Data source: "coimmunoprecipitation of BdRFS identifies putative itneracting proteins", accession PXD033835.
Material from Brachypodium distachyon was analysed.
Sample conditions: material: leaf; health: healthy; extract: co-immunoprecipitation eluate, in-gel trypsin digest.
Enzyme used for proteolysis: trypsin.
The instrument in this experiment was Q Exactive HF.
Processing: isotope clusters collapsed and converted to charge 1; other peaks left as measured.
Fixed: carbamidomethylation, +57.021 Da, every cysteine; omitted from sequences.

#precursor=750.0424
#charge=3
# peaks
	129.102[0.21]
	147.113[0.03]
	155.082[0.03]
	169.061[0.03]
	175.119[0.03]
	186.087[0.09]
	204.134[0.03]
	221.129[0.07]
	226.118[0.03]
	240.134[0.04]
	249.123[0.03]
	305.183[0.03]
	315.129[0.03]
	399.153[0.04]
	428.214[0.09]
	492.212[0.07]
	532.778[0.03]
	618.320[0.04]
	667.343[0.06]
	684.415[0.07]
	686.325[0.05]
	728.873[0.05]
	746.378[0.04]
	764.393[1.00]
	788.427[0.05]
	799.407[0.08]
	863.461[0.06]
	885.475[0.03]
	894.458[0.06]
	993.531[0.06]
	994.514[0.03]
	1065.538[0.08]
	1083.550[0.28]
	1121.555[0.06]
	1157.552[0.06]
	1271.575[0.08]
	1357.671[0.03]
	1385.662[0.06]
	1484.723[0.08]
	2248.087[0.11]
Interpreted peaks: 147.11 (y_1+); 204.13 (y_2+); 305.18 (y_3+); 667.34 (y_7+); 764.39 (y_8+); 863.46 (y_9+); 492.21 (b_4+); 686.33 (b_6+); 799.41 (b_7+); 1157.55 (b_10+); 1385.66 (b_12+); 1484.72 (b_13+); 129.10 (y_1-H2O+); 746.38 (y_8-H2O+); 428.21 (b_4-CH4SO+); 1357.67 (a_12+); 155.08 (int(PG)); 221.13 (int(FT-CO)); 226.12 (int(PGA)); 249.12 (int(FT))
Candidate: KSEM[Oxidation]PPLKDDDLVPGASFTGK [firm, 99%]
PTMs: oxidation on M4
Protein: Elongation factor Ts, mitochondrial (LOC100836461, I1HXX8)
Protein's organism: Brachypodium distachyon
Measured neutral mass: 2247.105 Da
Residues whose order the peaks leave open: K1-M4, K8-D10, D11-L12, G15-F18